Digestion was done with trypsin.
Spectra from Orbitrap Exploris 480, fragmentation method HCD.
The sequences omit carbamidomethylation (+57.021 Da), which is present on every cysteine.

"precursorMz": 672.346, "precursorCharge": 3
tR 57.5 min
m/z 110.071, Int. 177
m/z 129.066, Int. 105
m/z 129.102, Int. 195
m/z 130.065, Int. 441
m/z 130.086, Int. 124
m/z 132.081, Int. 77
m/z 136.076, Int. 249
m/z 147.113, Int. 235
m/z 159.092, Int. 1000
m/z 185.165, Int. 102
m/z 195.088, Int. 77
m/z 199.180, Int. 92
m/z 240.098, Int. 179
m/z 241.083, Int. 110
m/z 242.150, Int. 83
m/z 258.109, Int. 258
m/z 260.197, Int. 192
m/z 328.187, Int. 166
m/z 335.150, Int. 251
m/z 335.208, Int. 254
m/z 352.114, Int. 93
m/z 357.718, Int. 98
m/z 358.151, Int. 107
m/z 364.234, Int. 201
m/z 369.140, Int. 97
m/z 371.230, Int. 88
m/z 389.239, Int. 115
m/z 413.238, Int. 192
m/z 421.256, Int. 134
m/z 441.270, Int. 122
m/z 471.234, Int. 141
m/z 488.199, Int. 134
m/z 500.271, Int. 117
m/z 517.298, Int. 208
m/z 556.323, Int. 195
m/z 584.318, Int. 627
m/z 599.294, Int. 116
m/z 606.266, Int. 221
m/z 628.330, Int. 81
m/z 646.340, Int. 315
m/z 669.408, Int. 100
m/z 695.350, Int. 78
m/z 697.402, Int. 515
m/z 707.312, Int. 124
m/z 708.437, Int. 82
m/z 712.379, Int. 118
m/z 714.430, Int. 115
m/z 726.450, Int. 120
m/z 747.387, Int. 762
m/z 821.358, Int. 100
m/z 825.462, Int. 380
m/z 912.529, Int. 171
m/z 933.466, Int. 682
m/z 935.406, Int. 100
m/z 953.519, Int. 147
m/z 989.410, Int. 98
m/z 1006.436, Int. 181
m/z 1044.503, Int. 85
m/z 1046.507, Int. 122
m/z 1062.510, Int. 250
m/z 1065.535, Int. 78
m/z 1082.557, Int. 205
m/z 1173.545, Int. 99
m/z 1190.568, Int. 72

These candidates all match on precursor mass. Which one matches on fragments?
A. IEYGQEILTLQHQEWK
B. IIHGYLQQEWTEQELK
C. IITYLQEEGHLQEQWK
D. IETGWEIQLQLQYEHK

B fits best. The matched b and y ions number 1 for A, 17 for B, 1 for C and 1 for D.

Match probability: 99%
Peak assignments:
| m/z | ion |
|---|---|
| 147.113 | y1 |
| 260.197 | y2 |
| 389.239 | y3 |
| 517.298 | y4 |
| 646.340 | y5 |
| 747.387 | y6 |
| 933.466 | y7 |
| 1062.510 | y8 |
| 1190.568 | y9 |
| 364.234 | b3 |
| 421.256 | b4 |
| 584.318 | b5 |
| 697.402 | b6 |
| 825.462 | b7 |
| 413.238 | b7 2+ |
| 953.519 | b8 |
| 1082.557 | b9 |
| 129.102 | y1-H2O |
| 130.086 | y1-NH3 |
| 371.230 | y3-H2O |
| 500.271 | y4-NH3 |
| 628.330 | y5-H2O |
| 1044.503 | y8-H2O |
| 1173.545 | y9-NH3 |
| 1065.535 | b9-NH3 |
| 199.180 | a2 |
| 556.323 | a5 |
| 669.408 | a6 |
| 195.088 | internal-HG |
| 240.098 | internal-QE-H2O |
| 242.150 | internal-LQ |
| 258.109 | internal-QE |
| 358.151 | internal-HGY |
| 471.234 | internal-IHGY |
| 488.199 | internal-TEQE |
| 110.071 | imm(H) |
| 136.076 | imm(Y) |
| 159.092 | imm(W) |